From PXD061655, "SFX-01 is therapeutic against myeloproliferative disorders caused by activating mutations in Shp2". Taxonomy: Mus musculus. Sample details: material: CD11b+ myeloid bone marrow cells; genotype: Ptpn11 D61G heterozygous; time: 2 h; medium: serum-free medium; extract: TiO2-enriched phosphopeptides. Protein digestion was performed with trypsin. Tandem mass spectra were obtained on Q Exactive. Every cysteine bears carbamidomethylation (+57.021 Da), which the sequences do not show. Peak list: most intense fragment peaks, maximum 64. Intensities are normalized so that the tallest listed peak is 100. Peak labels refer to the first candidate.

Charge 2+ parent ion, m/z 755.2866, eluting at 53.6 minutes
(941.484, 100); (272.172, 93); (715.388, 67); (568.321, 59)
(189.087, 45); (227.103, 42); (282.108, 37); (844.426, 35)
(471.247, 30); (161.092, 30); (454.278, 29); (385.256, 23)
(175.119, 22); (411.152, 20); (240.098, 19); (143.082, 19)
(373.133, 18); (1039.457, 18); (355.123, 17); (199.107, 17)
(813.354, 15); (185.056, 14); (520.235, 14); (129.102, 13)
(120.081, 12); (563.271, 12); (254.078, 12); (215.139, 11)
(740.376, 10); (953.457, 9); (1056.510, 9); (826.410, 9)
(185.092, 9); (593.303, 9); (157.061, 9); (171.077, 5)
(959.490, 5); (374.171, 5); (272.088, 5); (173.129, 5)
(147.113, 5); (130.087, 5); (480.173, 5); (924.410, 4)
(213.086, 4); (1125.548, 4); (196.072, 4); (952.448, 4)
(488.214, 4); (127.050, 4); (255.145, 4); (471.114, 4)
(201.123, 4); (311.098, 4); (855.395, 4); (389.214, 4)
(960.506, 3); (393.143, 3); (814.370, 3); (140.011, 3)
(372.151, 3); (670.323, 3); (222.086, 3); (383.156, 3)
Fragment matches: 941.484 is y8-H3PO4, 272.172 is y2, 715.388 is y6-H3PO4, 568.321 is y5-H3PO4, 189.087 is b2, 227.103 is internal-PE, 844.426 is y7-H3PO4, 471.247 is y8-H3PO4 2+, 161.092 is a2, 454.278 is y4-H3PO4, 385.256 is y3, 175.119 is y1, 373.133 is b4-H3PO4, 1039.457 is y8, 199.107 is internal-PE-CO, 520.235 is y8 2+, 120.081 is immonium F, 1056.510 is y9-H3PO4, 185.092 is internal-DP-CO, 171.077 is b2-H2O, 374.171 is internal-PEF, 213.086 is internal-DP, 488.214 is internal-PEFN, 255.145 is y2-NH3, 471.114 is b4
Top hit: TSS[Phospho]DPEFNS[Phospho]LPR 75%; TS[Phospho]SDPEFNS[Phospho]LPR 20%
The fragments leave the site open.
From protein: PML-RARA-regulated adapter molecule 1 (Pram1, Q6BCL1)
Position in protein: 366-377
Precursor neutral mass: 1508.559 Da